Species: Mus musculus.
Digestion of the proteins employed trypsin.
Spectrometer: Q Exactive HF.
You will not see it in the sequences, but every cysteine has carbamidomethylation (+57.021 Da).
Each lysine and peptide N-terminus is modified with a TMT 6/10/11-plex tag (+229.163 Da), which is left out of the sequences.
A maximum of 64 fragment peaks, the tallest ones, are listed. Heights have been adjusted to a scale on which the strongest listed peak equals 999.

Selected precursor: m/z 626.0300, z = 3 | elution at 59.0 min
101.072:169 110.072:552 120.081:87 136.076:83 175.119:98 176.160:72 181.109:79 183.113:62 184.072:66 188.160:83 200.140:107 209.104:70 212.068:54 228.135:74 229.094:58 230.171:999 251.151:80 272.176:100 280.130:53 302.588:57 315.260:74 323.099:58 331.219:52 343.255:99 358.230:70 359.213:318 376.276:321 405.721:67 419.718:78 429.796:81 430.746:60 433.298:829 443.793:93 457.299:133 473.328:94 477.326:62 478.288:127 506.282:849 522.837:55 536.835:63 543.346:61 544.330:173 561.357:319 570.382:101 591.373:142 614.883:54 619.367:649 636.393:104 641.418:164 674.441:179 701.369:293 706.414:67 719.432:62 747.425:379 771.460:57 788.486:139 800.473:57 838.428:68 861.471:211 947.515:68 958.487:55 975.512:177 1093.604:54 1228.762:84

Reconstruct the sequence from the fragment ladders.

The precursor, m/z 626.0300 with charge state 3+, has neutral mass 1875.068 Da.

The y ions, taken from the C-terminus, build up from water plus a proton (19.018):
y1 376.276: +357.258 = K(+229.16)
y2 433.298: +57.022 = G
y3 561.357: +128.059 = Q
y4 674.441: +113.084 = L/I
y5 788.486: +114.045 = N
From the last y ion to the whole peptide (MH+): 1087.59 = a gap, not read here

b ladder from the N-terminus, baseline proton = 1.007:
b1 359.213: +358.206 = E with the terminal +229.16
b2 506.282: +147.069 = F
b3 619.367: +113.085 = L/I
b4 747.425: +128.058 = Q
b5 861.471: +114.046 = N
b6 975.512: +114.041 = N

Between the cleavages of b 975.512 and y 788.486, by the precursor mass: 113.08 = L/I

Record: peptide EFLQNNLNLQGK, matched; mass 1875.062 Da, calculated. The steps do not tell L from I, so the letters chosen there are not shown by the ladders.

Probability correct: 0.99
Peak assignments: 101.072 Imm-Q; 120.081 Imm-F; 200.140 int. NL-28; 228.135 int. NL; 229.094 int. NN; 230.171 intact tag; 331.219 a1; 359.213 b1; 376.276 y1; 433.298 y2; 478.288 a2; 506.282 b2; 543.346 y3-18; 544.330 y3-17; 561.357 y3; 591.373 a3; 619.367 b3; 674.441 y4; 719.432 a4; 747.425 b4; 771.460 y5-17; 788.486 y5; 861.471 b5; 947.515 a6; 958.487 b6-17; 975.512 b6